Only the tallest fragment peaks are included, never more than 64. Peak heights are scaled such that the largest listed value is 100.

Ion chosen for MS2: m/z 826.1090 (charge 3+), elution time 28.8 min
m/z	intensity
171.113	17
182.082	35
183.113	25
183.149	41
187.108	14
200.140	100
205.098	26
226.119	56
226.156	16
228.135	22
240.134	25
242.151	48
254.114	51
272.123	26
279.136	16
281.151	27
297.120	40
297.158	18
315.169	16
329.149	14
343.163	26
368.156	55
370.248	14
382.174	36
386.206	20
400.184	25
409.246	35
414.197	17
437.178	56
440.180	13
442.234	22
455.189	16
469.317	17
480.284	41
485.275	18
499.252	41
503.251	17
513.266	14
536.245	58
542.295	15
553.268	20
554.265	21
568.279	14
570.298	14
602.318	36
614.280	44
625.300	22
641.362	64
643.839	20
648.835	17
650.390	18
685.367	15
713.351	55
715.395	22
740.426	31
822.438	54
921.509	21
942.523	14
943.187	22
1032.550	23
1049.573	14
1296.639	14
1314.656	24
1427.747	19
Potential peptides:
* [Formyl]-DKQVDVKETGSVIQVGDGIAKVY: very likely, 90%
PTMs: formylation on the N-terminus; Formula: C108H178N28O38; Calculated mass: 2475.2857 Da; Error: +7.9 ppm; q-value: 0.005; Protein's organism: Nitrospira moscoviensis; Measured neutral mass: 2475.305 Da; Residues whose order the peaks leave open: D1-K2, K7-V12, G16-D17, G18-I19
Assigned peaks:
171.113	17	?
182.082	35	y1+
183.113	25	?
183.149	41	?
187.108	14	?
200.140	100	?
205.098	26	?
226.119	56	?
226.156	16	?
228.135	22	?
240.134	25	?
242.151	48	internal GIA
254.114	51	b2-H2O+
272.123	26	b2+
279.136	16	?
281.151	27	y2+
297.120	40	?
297.158	18	?
315.169	16	?
329.149	14	internal VGDG
343.163	26	internal QVD
368.156	55	?
370.248	14	internal GIAK
382.174	36	b3-H2O+
386.206	20	?
400.184	25	b3+
409.246	35	y3+
414.197	17	?
437.178	56	?
440.180	13	?
442.234	22	internal QVDV
455.189	16	?
469.317	17	?
480.284	41	y4+
485.275	18	?
499.252	41	b4+
503.251	17	?
513.266	14	?
536.245	58	?
542.295	15	?
553.268	20	?
554.265	21	?
568.279	14	?
570.298	14	?
602.318	36	?
614.280	44	b5+
625.300	22	?
641.362	64	?
643.839	20	?
648.835	17	?
650.390	18	y6+
685.367	15	?
713.351	55	b6+
715.395	22	?
740.426	31	?
822.438	54	y8+
921.509	21	y9+
942.523	14	?
943.187	22	?
1032.550	23	?
1049.573	14	y10+
1296.639	14	b12-H2O+
1314.656	24	b12+
1427.747	19	b13+

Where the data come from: The sample comes from Nitrospira moscoviensis. The sample: strain: M-1; genome: NZ_CP011801.1; material: cells; medium: NOB mineral salts medium with nitrite; setting: membrane bioreactor, steady state; extract: membrane protein fraction (DDM solubilised). Digest: chymotrypsin. Tandem mass spectra were obtained on Q Exactive.